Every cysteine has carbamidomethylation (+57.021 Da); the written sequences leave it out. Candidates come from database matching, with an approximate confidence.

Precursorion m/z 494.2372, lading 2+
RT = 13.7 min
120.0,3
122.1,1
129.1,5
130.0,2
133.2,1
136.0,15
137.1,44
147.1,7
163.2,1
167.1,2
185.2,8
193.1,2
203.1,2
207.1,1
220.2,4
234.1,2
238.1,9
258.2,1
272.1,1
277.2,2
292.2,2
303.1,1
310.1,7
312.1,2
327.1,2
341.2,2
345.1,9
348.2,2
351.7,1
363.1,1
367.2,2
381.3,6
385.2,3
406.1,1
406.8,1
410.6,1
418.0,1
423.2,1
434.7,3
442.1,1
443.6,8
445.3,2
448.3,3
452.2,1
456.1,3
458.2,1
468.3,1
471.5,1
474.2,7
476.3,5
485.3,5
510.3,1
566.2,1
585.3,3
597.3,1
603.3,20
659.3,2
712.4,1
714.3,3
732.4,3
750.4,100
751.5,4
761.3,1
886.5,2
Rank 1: TK(+8.01)FEECR(+10.01)
Reliability: 0.99
Calculated monoisotopic mass: 986.4610 Da | Cleavages seen: 6 of 6 | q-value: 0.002 | Order not shown by the fragments: none
Fragment assignments: 185.2 (y(1)) | 345.1 (y(2)) | 474.2 (y(3)) | 603.3 (y(4)) | 750.4 (y(5)) | 443.6 (y(6) 2+) | 238.1 (b(2)) | 385.2 (b(3)) | 167.1 (y(1)-H2O) | 327.1 (y(2)-H2O) | 456.1 (y(3)-H2O) | 585.3 (y(4)-H2O) | 732.4 (y(5)-H2O) | 220.2 (b(2)-H2O) | 367.2 (b(3)-H2O) | 485.3 (prec-H2O 2+) | 120.0 (imm F) | 751.5 (y(5) 13C)

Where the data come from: The origin of the sample is Homo sapiens. Conditions of this sample: strain: HEK293 Flp-In T-REx; material: whole cell lysate; medium: SILAC DMEM high glucose with 10% dialyzed FBS; time: 72 h after siRNA transfection; silac mix: TRABD siRNA versus non-targeting siRNA. The digest was prepared with trypsin. The instrument was Orbitrap Ascend, and the fragmentation method was HCD. Fragments were measured at unit resolution, so match them within 0.5 m/z.